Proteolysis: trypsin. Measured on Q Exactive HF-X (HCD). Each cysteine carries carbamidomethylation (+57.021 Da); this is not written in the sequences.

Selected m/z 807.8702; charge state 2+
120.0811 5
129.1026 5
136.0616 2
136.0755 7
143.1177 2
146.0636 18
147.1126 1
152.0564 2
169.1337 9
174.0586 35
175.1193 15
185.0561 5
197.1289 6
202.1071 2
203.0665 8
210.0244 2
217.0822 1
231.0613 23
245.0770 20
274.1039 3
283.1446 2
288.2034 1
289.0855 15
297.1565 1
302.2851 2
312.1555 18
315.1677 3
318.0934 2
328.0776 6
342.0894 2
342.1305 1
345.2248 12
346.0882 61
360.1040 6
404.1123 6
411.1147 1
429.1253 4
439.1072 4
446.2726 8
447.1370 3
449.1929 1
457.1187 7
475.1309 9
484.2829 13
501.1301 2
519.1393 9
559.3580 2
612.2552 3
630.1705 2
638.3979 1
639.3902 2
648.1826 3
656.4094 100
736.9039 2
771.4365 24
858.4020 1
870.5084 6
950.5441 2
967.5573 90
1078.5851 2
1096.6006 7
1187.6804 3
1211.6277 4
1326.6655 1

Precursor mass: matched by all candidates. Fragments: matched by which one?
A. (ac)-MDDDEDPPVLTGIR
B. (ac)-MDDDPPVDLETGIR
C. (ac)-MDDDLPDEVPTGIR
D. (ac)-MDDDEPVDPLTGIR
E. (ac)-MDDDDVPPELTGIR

D. b and y ion matches: 15 for A, 11 for B, 12 for C, 18 for D and 12 for E.

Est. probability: 0.99
Peak identities:
146.0636: a1
169.1337: internal PV-CO
174.0586: b1
175.1193: y1
197.1289: internal PV
203.0665: internal DD-CO
217.0822: internal DE-CO
231.0613: internal DD
245.0770: internal DE
288.2034: y2
289.0855: b2
312.1555: internal PVD
342.1305: internal DEP
345.2248: y3
346.0882: internal DDD
360.1040: internal DDE
404.1123: b3
446.2726: y4
475.1309: internal DDDE
484.2829: y9++
501.1301: b4-H2O
519.1393: b4
559.3580: y5
630.1705: b5-H2O
638.3979: y6-H2O
648.1826: b5
656.4094: y6
771.4365: y7
870.5084: y8
967.5573: y9
1078.5851: y10-H2O
1096.6006: y10
1211.6277: y11
1326.6655: y12